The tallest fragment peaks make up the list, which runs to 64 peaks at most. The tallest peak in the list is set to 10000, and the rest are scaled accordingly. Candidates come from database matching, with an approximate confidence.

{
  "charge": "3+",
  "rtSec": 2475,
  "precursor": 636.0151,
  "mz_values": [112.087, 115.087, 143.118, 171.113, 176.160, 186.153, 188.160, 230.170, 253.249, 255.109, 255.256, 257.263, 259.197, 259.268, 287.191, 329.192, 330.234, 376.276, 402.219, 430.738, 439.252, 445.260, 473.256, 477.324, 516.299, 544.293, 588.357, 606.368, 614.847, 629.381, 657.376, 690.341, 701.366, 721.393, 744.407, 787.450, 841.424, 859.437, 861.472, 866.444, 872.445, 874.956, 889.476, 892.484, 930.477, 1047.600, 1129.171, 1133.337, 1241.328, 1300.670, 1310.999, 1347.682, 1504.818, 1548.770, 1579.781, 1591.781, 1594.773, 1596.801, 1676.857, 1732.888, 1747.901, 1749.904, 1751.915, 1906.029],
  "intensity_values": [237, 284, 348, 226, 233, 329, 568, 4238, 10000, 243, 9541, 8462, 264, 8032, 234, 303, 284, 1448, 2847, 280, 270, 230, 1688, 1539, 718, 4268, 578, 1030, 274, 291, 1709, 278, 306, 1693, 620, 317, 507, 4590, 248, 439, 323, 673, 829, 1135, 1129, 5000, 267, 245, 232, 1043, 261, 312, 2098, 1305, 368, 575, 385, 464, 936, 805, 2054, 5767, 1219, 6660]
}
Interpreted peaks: 112.09 imm. R-NH3, 230.17 whole tag, 259.20 a1, 287.19 b1, 376.28 y1, 402.22 b2, 430.74 y5-NH3²⁺, 439.25 y5²⁺, 445.26 a3, 473.26 b3, 477.32 y2, 516.30 a4, 544.29 b4, 588.36 y3-H2O, 606.37 y3, 629.38 a5, 657.38 b5, 721.39 y4, 744.41 b6, 841.42 b7-H2O, 859.44 b7, 930.48 b8, 1047.60 y7, 1300.67 b11, 1504.82 y12, 1906.03 precursor
Leading candidate: [TMT6plex]-GDAALSDAVRDETK[TMT6plex]
Conf.: high
Formula: C74[13C]8H138N20[15N]2O29
Precursor error: +1.3 ppm
Intensity explained: 43%
Bond coverage: 13 of 13
Observed mass: 1905.023 Da
Residues the ladder does not order: none

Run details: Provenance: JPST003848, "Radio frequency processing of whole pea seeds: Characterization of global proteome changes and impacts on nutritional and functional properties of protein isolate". The sample originates from Lathyrus oleraceus subsp. oleraceus. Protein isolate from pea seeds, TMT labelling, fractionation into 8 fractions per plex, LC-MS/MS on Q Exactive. Recorded for this sample: material: seed protein isolate. Proteins were digested with trypsin. Spectra were acquired on Q Exactive.